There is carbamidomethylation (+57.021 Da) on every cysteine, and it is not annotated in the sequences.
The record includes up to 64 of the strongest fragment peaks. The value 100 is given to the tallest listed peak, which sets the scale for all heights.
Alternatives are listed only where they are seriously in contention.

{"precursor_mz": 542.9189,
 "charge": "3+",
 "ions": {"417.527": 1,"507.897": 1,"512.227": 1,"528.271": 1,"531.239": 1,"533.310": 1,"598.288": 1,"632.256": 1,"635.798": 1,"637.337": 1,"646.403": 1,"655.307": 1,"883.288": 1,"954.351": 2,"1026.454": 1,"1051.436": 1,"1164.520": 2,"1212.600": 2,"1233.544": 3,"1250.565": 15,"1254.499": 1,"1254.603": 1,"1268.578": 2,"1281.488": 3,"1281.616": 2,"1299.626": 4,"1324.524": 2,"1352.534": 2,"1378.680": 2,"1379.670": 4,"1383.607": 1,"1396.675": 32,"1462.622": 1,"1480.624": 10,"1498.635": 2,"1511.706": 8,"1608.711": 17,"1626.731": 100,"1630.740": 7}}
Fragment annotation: 1212.600: y11, 1299.626: y12 +S, 1396.675: y13 +P, 1511.706: y14 +D, 1281.488: b12, 1352.534: b13 +A, 1480.624: b14 +K, 598.288: y11-NH3++, 1281.616: y12-H2O, 1378.680: y13-H2O, 1462.622: b14-H2O, 1626.731: parent
Best candidate: DDPSQSTNVLGEAKK with a potassium ion in place of a proton (+37.956 Da) (unlocalised), probability 0.90
Species: Staphylococcus aureus

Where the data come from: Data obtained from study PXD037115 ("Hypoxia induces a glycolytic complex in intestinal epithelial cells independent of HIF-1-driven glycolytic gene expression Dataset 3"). Taxon: Homo sapiens. Experimental condition: strain: Caco-2; material: cells. Cleavage enzyme: trypsin. The spectra were recorded on Q Exactive. Where isotope peaks gave a fragment's charge, it was converted to its singly charged m/z.